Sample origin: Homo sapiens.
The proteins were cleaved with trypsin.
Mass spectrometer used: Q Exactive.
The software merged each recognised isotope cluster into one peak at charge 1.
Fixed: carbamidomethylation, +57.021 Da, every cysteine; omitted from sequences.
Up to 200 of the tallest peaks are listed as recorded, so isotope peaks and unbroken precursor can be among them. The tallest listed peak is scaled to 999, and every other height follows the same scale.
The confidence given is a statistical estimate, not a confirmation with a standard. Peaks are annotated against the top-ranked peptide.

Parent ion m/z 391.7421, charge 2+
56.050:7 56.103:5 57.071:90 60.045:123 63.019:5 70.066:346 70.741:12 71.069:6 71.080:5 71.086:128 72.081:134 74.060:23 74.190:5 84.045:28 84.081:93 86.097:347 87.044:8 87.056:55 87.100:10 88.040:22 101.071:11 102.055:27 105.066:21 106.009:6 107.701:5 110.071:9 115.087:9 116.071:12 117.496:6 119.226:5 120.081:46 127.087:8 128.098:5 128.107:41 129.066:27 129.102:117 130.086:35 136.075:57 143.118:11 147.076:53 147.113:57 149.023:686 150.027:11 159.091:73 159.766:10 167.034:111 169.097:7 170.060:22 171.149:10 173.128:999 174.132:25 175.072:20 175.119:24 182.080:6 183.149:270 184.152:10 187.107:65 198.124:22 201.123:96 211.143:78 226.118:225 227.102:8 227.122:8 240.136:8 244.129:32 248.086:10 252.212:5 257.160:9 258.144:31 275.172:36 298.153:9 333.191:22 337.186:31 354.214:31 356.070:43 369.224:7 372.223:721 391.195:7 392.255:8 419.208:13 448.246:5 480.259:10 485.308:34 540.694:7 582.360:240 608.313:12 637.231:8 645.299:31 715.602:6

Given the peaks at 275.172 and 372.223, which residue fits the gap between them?
The interval measures 97.051 and matches proline (P), residue mass 97.053.

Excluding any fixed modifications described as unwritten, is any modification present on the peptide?
Nope.

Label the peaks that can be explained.
147.11 → y1
275.17 → y2
372.22 → y3
485.31 → y4
582.36 → y5
201.12 → b2
129.10 → y1-H2O
130.09 → y1-NH3
257.16 → y2-H2O
258.14 → y2-NH3
354.21 → y3-H2O
60.05 → a1
173.13 → a2
183.15 → internal IP-CO
198.12 → internal PQ-CO
211.14 → internal IP
226.12 → internal PQ
70.07 → imm P
84.05 → imm Q-NH3
84.08 → imm K-NH3
86.10 → imm L/I
101.07 → imm Q
71.07 → imm P isotope
87.10 → imm L/I isotope
174.13 → a2 isotope
184.15 → internal IP-CO isotope
227.12 → internal PQ isotope

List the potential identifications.
SIPIPQK
How sure: 98%
Not ruled out: none close